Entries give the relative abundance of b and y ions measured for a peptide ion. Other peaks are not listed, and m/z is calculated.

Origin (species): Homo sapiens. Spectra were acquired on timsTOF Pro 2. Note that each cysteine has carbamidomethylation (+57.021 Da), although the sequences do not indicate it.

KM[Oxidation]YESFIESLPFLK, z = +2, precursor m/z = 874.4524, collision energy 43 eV
276.138 100 b2
504.318 89 y4
617.402 74 y5
833.477 82 y7
1131.503 60 b9
1180.661 75 y10
1244.587 55 b10
1472.767 50 y12

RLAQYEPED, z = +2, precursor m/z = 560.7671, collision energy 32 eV
263.087 71 y2
341.230 50 b3
360.140 100 y3
469.288 25 b4
632.352 59 b5
761.394 85 b6
987.489 35 b8

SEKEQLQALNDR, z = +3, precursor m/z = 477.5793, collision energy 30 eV
290.146 92 y2
404.189 37 y3
479.259 16 y8 2+
588.310 100 y5
602.278 16 b5
715.362 29 b6
843.421 38 b7
957.511 51 y8
1086.554 7 y9

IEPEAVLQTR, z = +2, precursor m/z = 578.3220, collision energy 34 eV
404.225 100 y3
517.309 58 y4
616.378 37 y5
687.415 41 y6
816.457 69 y7
913.510 72 y8

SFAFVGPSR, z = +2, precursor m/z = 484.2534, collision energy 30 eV
235.108 33 b2
306.145 54 b3
416.225 53 y4
453.213 18 b4
515.294 11 y5
552.282 21 b5
609.303 32 b6
662.362 20 y6
733.399 100 y7
880.468 10 y8

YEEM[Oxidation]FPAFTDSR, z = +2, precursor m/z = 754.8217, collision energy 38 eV
262.151 34 y2
293.113 32 b2
377.178 44 y3
422.156 37 b3
478.226 50 y4
569.191 35 b4
625.294 22 y5
696.331 23 y6
716.260 28 b5
793.384 100 y7
813.312 10 b6
884.349 24 b7
940.452 14 y8
1031.418 23 b8
1087.488 16 y9
1216.530 35 y10

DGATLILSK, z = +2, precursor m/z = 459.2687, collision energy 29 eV
234.145 81 y2
347.229 80 y3
460.313 50 y4
571.309 18 b6
573.397 100 y5
674.445 71 y6
684.393 47 b7
745.482 40 y7
802.503 40 y8

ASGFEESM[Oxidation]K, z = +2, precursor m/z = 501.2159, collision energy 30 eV
381.180 68 y3
492.209 54 b5
639.265 48 y5
786.334 100 y6
843.355 18 y7
930.387 26 y8

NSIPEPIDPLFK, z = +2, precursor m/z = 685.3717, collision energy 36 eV
294.181 71 y2
504.318 87 y4
619.345 62 y5
829.482 49 y7
1055.577 100 y9